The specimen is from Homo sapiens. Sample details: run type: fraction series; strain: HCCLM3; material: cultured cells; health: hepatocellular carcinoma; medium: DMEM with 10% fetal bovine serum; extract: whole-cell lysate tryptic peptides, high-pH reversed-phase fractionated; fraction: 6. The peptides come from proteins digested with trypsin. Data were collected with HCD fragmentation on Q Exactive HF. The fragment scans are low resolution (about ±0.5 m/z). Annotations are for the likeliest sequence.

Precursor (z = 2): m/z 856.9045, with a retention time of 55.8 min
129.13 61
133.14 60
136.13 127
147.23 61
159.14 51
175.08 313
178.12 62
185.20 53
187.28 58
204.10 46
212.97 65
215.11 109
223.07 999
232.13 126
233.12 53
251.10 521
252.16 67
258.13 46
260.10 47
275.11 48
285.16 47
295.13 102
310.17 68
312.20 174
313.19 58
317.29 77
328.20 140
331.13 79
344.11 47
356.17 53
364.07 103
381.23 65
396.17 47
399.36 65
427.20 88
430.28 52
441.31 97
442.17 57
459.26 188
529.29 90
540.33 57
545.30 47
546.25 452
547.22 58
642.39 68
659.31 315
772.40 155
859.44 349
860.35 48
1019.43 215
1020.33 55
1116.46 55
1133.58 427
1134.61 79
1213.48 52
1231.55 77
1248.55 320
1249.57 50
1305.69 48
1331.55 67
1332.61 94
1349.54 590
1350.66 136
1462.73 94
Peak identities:
- 223.07: a2
- 1349.54: y11
- 251.10: b2
- 546.25: y4
- 1133.58: y9
- 859.44: y7
- 1248.55: y10
- 659.31: y5
- 175.08: y1
- 1019.43: y8
- 459.26: y3
- 312.20: y2
- 772.40: y6
- 1350.66: y11 13C
- 136.13: imm. Y
- 364.07: b3
- 295.13: y2-NH3
- 441.31: y3-H2O
- 1332.61: y11-NH3
- 1462.73: y12
- 529.29: y4-NH3
- 1134.61: y9 13C
- 1231.55: y10-NH3
- 642.39: y5-NH3
- 1331.55: y11-H2O
- 547.22: y4 13C
- 1020.33: y8 13C
- 1116.46: y9-NH3
- 430.28: y7++
- 1249.57: y10 13C
- 860.35: y7 13C
Peptide: SYITDNC[+57.0215]SLLSFHR 99%
Formula: C74H113N21O24S; Calculated mass: 1711.7988 Da; Precursor error: -2.5 ppm; Intensity explained: 75%; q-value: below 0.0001; Source protein: Unconventional myosin-XVB (MYO15B, Q96JP2); Neutral mass: 1711.794 Da; Stretches of unproven order: S1-Y2